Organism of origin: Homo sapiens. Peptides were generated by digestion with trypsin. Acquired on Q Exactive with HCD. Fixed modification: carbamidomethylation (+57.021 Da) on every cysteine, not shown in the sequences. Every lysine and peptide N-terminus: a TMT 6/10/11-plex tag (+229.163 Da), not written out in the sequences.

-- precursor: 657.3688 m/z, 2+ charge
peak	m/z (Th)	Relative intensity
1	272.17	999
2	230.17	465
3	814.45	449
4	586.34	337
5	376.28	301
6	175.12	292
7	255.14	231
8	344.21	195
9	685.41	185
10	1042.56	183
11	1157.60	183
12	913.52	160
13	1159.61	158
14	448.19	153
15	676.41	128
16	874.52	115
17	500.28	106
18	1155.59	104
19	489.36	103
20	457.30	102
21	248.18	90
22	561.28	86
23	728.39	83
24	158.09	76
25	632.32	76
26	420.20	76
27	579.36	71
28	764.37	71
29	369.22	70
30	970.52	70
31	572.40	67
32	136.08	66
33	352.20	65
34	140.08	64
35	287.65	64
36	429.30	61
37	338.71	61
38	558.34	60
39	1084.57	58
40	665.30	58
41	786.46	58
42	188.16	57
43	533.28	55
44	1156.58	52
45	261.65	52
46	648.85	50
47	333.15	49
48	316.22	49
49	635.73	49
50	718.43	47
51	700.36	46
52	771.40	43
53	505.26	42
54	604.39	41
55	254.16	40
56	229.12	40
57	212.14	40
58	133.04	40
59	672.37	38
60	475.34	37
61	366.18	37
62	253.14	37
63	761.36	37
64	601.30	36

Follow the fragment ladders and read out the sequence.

The precursor m/z of 657.3688 at charge 2+ translates to a neutral mass of 1312.723 Da.

We read the y series from the C-terminus, starting from water plus a proton (19.018):
y1 175.12: +156.10 = R
y2 272.17: +97.05 = P
y4 500.28: +228.11 = tentatively D + L/I, or E + V, or M + P, order unknown
y6 728.39: +228.11 = tentatively D + L/I, or E + V, or M + P, order unknown
y8 970.52: +242.13 = tentatively E + L/I, order unknown
MH+ exceeds the last y ion by 343.21, corresponding to N with the terminal +229.16

Take a proton (1.007) as the start and read the b series from the N-terminus:
b1 344.21: +343.20 = N with the terminal +229.16
b2 457.30: +113.09 = L/I
b3 586.34: +129.04 = E
b4 685.41: +99.07 = V
b5 814.45: +129.04 = E
b6 913.52: +99.07 = V
b7 1042.56: +129.04 = E
The gap from the last b ion to the whole peptide (MH+, less water) is 253.16, which corresponds to tentatively P + R, order unknown

The matching peptide is NLEVEVEPR; 1312.719 Da is its calculated mass. The ladders do not distinguish L from I.

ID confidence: 0.99
Assigned peaks: y1-NH3 at 158.09, y1 at 175.12, int. EV at 229.12, intact tag at 230.17, y2-H2O at 254.16, y2-NH3 at 255.14, y2 at 272.17, a1 at 316.22, b1 at 344.21, a2 at 429.30, b2 at 457.30, y4 at 500.28, a3 at 558.34, b3 at 586.34, precursor-NH3(2+) at 648.85, b4 at 685.41, y6 at 728.39, a5 at 786.46, b5 at 814.45, b6 at 913.52, y8 at 970.52, b7 at 1042.56